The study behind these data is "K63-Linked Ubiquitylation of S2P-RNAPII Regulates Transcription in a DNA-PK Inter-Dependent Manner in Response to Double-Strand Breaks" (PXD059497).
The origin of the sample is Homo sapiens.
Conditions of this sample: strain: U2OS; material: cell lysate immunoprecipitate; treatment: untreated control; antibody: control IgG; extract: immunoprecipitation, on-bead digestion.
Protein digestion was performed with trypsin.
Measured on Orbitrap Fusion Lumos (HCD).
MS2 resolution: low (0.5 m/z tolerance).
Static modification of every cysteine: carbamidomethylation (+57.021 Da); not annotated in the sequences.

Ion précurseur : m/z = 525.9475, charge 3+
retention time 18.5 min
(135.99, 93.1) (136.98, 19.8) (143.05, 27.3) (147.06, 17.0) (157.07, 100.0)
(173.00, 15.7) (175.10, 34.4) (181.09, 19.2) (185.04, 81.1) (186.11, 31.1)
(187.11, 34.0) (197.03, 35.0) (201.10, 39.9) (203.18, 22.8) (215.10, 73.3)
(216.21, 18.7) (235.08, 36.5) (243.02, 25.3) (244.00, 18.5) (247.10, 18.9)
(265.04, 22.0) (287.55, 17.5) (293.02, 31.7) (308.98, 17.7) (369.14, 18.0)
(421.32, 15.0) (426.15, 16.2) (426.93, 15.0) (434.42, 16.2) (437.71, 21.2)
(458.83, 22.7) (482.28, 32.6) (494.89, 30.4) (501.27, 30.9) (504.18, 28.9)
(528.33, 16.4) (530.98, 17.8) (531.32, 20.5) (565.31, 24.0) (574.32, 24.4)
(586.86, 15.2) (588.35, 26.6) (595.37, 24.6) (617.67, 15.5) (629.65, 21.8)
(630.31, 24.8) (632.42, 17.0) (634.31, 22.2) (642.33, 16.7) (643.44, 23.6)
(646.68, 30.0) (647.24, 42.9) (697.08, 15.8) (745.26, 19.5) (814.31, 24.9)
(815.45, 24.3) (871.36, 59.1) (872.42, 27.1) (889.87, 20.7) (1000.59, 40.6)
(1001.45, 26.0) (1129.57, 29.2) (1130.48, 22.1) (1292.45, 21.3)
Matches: {"IAVYEEGGKFIGHR": "99%"}
Modifications: none; Chemical formula: C72H110N20O20; Calculated mass: 1574.8205 Da; Intensity explained: 38%; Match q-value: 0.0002; Source protein: 1-phosphatidylinositol 4,5-bisphosphate phosphodiesterase beta-1 (PLCB1, Q9NQ66); Position in protein: 747-760; Species: Homo sapiens; Precursor neutral mass: 1574.821 Da; Order not shown by the fragments: I1-A2, G7-F10, G12-H13
Fragment matches: 175.10 (y1), 369.14 (y3), 482.28 (y4), 871.36 (y8), 1000.59 (y9), 501.27 (y9^2), 1129.57 (y10), 565.31 (y10^2), 647.24 (y11^2), 185.04 (b2), 595.37 (b11-H2O^2), 157.07 (y1-H2O or a2), 135.99 (imm Y), 872.42 (y8 isotope), 1001.45 (y9 isotope), 1130.48 (y10 isotope)